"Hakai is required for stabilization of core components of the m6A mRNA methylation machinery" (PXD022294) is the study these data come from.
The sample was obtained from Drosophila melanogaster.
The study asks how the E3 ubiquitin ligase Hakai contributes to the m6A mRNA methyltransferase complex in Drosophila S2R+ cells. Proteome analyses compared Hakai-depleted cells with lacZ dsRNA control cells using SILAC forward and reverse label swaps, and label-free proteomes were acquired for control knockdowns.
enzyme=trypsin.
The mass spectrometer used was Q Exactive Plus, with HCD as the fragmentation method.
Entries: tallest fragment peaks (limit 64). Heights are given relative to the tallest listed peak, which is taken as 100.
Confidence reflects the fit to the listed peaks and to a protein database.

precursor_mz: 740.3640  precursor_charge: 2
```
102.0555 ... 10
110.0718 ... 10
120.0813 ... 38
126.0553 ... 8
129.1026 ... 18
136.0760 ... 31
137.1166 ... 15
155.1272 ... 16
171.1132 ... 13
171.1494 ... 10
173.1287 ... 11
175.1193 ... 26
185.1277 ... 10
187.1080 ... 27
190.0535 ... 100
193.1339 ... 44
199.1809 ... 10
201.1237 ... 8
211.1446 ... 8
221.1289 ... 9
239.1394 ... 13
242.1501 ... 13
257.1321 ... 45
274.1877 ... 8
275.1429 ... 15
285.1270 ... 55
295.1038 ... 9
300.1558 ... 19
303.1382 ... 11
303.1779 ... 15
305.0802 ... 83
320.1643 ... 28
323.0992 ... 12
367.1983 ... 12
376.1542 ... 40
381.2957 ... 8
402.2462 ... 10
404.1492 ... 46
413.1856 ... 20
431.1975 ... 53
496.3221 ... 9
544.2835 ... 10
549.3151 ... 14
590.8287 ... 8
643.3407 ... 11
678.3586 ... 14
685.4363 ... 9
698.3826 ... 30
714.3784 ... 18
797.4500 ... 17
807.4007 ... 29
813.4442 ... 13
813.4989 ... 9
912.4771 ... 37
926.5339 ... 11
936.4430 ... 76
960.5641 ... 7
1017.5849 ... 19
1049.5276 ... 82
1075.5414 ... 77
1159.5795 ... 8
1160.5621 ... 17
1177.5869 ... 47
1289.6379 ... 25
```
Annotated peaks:
y1	175.1193
y2	303.1779
y3	402.2462
y4	549.3151
y5	678.3586
y6	807.4007
y7	936.4430
y8	1049.5276
y9	1177.5869
b1	190.0535
b2	303.1382
b3	431.1975
b4	544.2835
y9-18	1159.5795
y9-17	1160.5621
b2-64	239.1394
b2-18	285.1270
b3-64	367.1983
b3-18	413.1856
a2	275.1429
internal LQ	242.1501
imm. E	102.0555
imm. F	120.0813
Match: (+42.01)-M(+15.99)LQIEEEFVQR
Confidence: highly likely, 90%
Modified residues: acetylation on the N-terminus and oxidation on M1; Share of listed intensity explained: 45%